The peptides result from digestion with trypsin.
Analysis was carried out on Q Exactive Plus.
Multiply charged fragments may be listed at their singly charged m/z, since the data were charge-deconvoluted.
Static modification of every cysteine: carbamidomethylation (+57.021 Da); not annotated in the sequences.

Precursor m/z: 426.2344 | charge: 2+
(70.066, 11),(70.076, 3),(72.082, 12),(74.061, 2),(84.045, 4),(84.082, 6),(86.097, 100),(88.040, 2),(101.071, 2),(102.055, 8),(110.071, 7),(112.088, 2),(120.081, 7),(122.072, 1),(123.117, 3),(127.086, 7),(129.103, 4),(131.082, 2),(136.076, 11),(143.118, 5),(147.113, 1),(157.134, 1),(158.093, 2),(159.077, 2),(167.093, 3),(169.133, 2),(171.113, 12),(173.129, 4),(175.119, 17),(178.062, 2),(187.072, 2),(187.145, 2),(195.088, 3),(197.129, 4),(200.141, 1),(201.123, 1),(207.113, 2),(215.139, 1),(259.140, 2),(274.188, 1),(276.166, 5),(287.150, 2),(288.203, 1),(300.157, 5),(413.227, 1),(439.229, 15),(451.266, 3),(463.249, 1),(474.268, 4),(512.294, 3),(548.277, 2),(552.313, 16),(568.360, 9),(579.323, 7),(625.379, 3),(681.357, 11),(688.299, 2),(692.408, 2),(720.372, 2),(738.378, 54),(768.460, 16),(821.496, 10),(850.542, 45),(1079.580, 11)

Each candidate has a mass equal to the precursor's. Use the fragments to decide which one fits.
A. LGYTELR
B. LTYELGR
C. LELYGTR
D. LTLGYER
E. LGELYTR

E, i.e. LGELYTR. How many b and y ions does each candidate match? 5 for A, 4 for B, 3 for C, 3 for D and 8 for E.

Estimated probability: 99%
Annotated peaks: [(74.061, "imm(T)"), (84.045, "imm(E-H2O)"), (86.097, "imm(L/I)"), (102.055, "imm(E)"), (112.088, "imm(R-NH3)"), (136.076, "imm(Y)"), (143.118, "a2"), (158.093, "y1-NH3"), (159.077, "int(GE-CO)"), (171.113, "b2"), (175.119, "y1"), (187.072, "int(GE)"), (259.140, "y2-NH3"), (276.166, "y2"), (300.157, "b3"), (439.229, "y3"), (552.313, "y4"), (681.357, "y5"), (720.372, "y6-H2O"), (738.378, "y6")]